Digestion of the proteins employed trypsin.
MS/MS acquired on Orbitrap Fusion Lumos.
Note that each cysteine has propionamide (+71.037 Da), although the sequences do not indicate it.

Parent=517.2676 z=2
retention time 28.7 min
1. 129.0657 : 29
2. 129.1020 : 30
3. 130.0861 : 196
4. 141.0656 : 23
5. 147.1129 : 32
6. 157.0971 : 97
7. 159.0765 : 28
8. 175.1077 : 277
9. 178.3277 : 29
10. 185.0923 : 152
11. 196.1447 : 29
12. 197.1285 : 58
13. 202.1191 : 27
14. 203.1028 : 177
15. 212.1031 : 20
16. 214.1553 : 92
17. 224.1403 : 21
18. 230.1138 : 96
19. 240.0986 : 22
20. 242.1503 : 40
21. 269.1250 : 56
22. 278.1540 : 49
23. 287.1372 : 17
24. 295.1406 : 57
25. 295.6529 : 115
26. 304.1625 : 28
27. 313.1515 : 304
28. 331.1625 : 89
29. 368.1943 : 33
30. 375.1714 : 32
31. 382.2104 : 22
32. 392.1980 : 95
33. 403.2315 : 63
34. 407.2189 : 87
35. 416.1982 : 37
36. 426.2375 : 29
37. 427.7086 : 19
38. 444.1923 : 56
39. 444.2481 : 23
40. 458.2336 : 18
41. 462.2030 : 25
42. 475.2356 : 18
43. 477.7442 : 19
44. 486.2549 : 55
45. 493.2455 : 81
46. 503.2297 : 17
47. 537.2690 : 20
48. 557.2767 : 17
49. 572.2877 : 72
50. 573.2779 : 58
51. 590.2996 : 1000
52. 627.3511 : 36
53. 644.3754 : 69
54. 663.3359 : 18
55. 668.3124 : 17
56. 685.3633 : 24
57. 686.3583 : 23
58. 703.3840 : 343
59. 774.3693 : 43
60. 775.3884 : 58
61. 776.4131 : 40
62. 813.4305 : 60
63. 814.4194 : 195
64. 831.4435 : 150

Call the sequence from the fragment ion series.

A neutral mass of 1032.521 Da follows from the precursor at m/z 517.2676 with charge 2+.

Take water plus a proton (19.018) as the start and read the y series from the C-terminus:
y1 147.1129: +128.0951 = K
y2 278.1540: +131.0411 = M
y3 392.1980: +114.0440 = N
y4 493.2455: +101.0475 = T
y5 590.2996: +97.0541 = P
y6 703.3840: +113.0844 = L/I
y7 831.4435: +128.0595 = Q
Subtracting the last y ion from MH+: 202.08 = tentatively A + M, or T + T, order unknown

b series, read from the N-terminus, starting from a proton (1.007):
b2 203.1028: +202.0955 = tentatively A + M, or T + T, order unknown
b3 331.1625: +128.0597 = Q
b4 444.2481: +113.0856 = L/I

Result: <202.0955>QLPTNMK, incomplete where a mass is shown. L = Leu or Ile.

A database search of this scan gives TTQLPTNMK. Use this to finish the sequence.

202.0955 Da is TT, whose residues add up to 202.095.
Whole peptide: calculated 1032.527 Da, measured 1032.521.

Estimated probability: 0.90
Annotated peaks: y1-H2O (129.1020); y1-NH3 (130.0861); y1 (147.1129); a2 (175.1077); b2-H2O (185.0923); internal TQ-CO (202.1191); b2 (203.1028); internal TQ-H2O (212.1031); internal QL-CO (214.1553); internal TQ (230.1138); internal QL (242.1503); y2 (278.1540); y5-NH3++ (287.1372); y5++ (295.6529); b3-H2O (313.1515); b3 (331.1625); y3-NH3 (375.1714); y3 (392.1980); y7-H2O++ (407.2189); b4-H2O (426.2375); internal PTNM (444.1923); b4 (444.2481); y8-NH3++ (458.2336); y4-H2O (475.2356); y4 (493.2455); y5-H2O (572.2877); y5-NH3 (573.2779); y5 (590.2996); y6-NH3 (686.3583); y6 (703.3840); y7-H2O (813.4305); y7-NH3 (814.4194); y7 (831.4435)